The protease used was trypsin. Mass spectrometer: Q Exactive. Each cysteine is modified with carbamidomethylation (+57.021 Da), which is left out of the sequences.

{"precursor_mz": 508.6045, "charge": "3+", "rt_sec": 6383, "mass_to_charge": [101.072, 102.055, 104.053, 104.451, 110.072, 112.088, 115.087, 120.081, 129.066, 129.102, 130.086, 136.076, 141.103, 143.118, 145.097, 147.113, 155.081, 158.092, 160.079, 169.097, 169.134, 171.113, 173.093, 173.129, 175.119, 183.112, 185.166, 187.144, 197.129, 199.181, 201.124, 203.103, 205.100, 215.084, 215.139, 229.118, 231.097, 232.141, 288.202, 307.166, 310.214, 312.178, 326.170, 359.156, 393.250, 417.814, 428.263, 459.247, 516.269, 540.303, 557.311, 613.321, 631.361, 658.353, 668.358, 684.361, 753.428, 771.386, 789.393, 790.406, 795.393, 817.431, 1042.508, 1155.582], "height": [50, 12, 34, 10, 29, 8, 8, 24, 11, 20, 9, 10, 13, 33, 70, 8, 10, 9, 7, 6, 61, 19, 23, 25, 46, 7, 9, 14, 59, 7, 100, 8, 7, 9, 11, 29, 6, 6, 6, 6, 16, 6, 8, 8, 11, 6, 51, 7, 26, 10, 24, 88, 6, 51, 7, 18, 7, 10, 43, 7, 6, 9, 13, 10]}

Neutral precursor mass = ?
Subtract 1.00728 from the m/z and multiply the result by 3: 1522.792 Da.

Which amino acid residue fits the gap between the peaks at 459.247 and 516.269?
The distance between the peaks is 57.022, which fits the residue mass of glycine (G), 57.021.

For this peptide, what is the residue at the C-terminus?
Arginine, R.

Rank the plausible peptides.
#1 TAPVLTEQAPGFHR (almost certain, 99%)

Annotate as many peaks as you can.
101.07 [imm. Q], 102.06 [imm. E], 110.07 [imm. H], 112.09 [imm. R-NH3], 120.08 [imm. F], 145.10 [a2+], 155.08 [b2-H2O+], 158.09 [y1-NH3+], 173.09 [b2+], 175.12 [y1+], 307.17 [y5++], 310.21 [int. PVL], 312.18 [y2+], 359.16 [int. TEQ], 459.25 [y3+], 516.27 [y4+], 540.30 [int. PVLTE], 613.32 [y5+], 684.36 [y6+], 795.39 [y7-NH3+], 1042.51 [y9+]

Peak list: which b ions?
b2.